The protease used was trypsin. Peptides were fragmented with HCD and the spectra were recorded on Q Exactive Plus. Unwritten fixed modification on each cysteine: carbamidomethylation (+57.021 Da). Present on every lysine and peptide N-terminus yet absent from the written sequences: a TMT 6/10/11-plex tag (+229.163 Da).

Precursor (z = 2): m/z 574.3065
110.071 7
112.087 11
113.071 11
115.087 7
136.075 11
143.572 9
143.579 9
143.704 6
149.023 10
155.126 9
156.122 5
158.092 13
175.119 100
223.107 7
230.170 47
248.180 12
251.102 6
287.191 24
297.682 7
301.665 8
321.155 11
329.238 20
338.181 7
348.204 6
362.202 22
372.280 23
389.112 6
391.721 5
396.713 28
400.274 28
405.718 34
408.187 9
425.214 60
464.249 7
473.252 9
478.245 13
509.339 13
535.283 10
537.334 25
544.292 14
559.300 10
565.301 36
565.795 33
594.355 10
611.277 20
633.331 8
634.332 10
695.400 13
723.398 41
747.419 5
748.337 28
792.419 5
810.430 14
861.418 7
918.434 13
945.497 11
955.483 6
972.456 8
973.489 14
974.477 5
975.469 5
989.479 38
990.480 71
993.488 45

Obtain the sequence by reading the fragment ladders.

The precursor has m/z 574.3065 and charge 2+, which gives a neutral mass of 1146.598 Da.

y-ion series, C-terminus onward, starting at 19.018 (water plus a proton):
y1 175.119: +156.101 = R
y2 338.181: +163.062 = Y
y3 425.214: +87.033 = S
y? 611.277: +186.063 = a gap that fits W, or A + D, or E + G (order open)
y? 748.337: +137.060 = H
y? 861.418: +113.081 = L/I
Subtracting the last y ion from MH+: 286.19 = G with the terminal +229.16

With a proton (1.007) as the starting point, the b ladder from the N-terminus reads:
b1 287.191: +286.184 = G with the terminal +229.16
b2 400.274: +113.083 = L/I
b3 537.334: +137.060 = H
b4 594.355: +57.021 = G
b5 723.398: +129.043 = E
b6 810.430: +87.032 = S
b7 973.489: +163.059 = Y
MH+ - H2O - last b ion: 156.11 = R

Record: peptide GLHGESYR, matched; mass 1146.598 Da, calculated. The steps do not tell L from I, so the letters chosen there are not shown by the ladders.

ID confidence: 99%
Marked peaks:
m/z 110.071: H immonium
m/z 112.087: R-NH3 immonium
m/z 136.075: Y immonium
m/z 158.092: y(1)-NH3
m/z 175.119: y(1)
m/z 223.107: internal SY-CO
m/z 230.170: whole tag
m/z 251.102: internal SY
m/z 287.191: b(1)
m/z 297.682: b(4)^2
m/z 321.155: y(2)-NH3
m/z 338.181: y(2)
m/z 362.202: b(5)^2
m/z 372.280: a(2)
m/z 396.713: b(6)-H2O^2
m/z 400.274: b(2)
m/z 405.718: b(6)^2
m/z 408.187: y(3)-NH3
m/z 425.214: y(3)
m/z 478.245: b(7)-H2O^2
m/z 509.339: a(3)
m/z 537.334: b(3)
m/z 565.301: precursor-H2O^2
m/z 565.795: precursor-NH3^2
m/z 594.355: b(4)
m/z 611.277: y(5)
m/z 695.400: a(5)
m/z 723.398: b(5)
m/z 748.337: y(6)
m/z 792.419: b(6)-H2O
m/z 810.430: b(6)
m/z 861.418: y(7)
m/z 945.497: a(7)
m/z 955.483: b(7)-H2O
m/z 973.489: b(7)